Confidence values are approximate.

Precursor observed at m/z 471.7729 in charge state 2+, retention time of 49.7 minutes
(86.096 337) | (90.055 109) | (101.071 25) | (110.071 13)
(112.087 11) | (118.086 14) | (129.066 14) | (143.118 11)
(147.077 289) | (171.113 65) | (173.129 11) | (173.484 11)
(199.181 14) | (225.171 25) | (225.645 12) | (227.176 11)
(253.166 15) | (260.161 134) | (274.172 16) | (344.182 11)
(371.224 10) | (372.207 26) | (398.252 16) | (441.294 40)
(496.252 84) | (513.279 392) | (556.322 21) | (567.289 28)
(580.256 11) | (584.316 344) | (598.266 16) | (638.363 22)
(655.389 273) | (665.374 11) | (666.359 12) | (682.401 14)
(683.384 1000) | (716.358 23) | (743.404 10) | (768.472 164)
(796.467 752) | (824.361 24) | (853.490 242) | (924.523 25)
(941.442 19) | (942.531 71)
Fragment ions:
ion	m/z
y1	90.055
y2	147.077
y3	260.161
b3	398.252
b4	513.279
b5	584.316
b6	683.384
b7	796.467
b8	853.490
y2-H2O	129.066
b2-NH3	253.166
b4-NH3	496.252
b5-NH3	567.289
b6-H2O	665.374
b6-NH3	666.359
a5	556.322
a6	655.389
a7	768.472
int AV-CO	143.118
int AV	171.113
Imm-L/I	86.096
Imm-Q	101.071
Imm-R-NH3	112.087
Likeliest peptide: RLQDAVLGA
ID confidence: confident
Lower-ranked matches: none
Modified residues: none
Elemental formula: C40H71N13O13
Monoisotopic mass: 941.5294 Da
Precursor error: +1.9 ppm
Bond coverage: 6 of 8
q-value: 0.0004
Protein's organism: Homo sapiens
Precursor neutral mass: 941.531 Da

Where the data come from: The material is from Homo sapiens. Experimental condition: run type: fraction series; strain: SK-N-MC expressing HLA-A*02:01; material: cells; health: Ewing sarcoma; treatment: untreated; extract: HLA class I peptides (bb7.2 immunoprecipitation); fraction: 6. Data were acquired on peptides that had not been treated with a protease. These spectra were measured on Orbitrap Fusion.